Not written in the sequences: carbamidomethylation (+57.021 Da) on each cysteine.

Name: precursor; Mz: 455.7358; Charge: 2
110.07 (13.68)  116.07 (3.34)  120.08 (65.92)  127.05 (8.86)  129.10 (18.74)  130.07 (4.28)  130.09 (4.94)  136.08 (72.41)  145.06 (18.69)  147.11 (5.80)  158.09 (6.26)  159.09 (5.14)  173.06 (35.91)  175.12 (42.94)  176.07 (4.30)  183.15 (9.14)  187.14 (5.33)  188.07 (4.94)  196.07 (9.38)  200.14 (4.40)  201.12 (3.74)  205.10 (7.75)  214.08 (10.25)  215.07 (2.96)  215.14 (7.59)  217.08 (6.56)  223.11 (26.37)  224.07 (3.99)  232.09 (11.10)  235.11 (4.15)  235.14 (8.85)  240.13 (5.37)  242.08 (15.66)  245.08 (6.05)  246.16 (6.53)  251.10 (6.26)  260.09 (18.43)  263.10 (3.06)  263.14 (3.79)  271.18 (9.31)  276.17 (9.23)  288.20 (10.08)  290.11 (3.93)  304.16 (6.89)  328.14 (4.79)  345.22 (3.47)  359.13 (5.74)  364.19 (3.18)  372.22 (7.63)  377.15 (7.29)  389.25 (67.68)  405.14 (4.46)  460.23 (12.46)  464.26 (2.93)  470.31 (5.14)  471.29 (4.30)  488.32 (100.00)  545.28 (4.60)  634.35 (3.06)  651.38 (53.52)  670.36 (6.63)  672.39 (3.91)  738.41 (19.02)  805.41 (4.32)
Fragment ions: 136.08 = immonium Y, 145.06 = a2, 158.09 = y1-NH3, 173.06 = b2, 175.12 = y1, 187.14 = int. TL-CO, 201.12 = int. VT, 215.14 = int. TL, 223.11 = int. SY-CO, 232.09 = a3, 235.14 = int. YV-CO, 242.08 = b3-H2O, 251.10 = int. SY, 260.09 = b3, 263.14 = int. YV, 271.18 = y2-NH3, 288.20 = y2, 364.19 = int. YVT, 372.22 = y3-NH3, 389.25 = y3, 405.14 = b4-H2O, 470.31 = y4-H2O, 471.29 = y4-NH3, 488.32 = y4, 634.35 = y5-NH3, 651.38 = y5, 738.41 = y6
Possible sequences:
  DGSYVTLR (0.99)
Modified residues: none
Theoretical neutral mass: 909.4556 Da
Error: +1.6 ppm
Explained intensity: 66%
Bond coverage: 6 of 7
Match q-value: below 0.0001
Observed mass: 909.457 Da
Order taken from the database: D1-G2

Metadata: The peptides come from proteins digested with trypsin. Mass spectrometer: Q Exactive. Fragmentation method: HCD.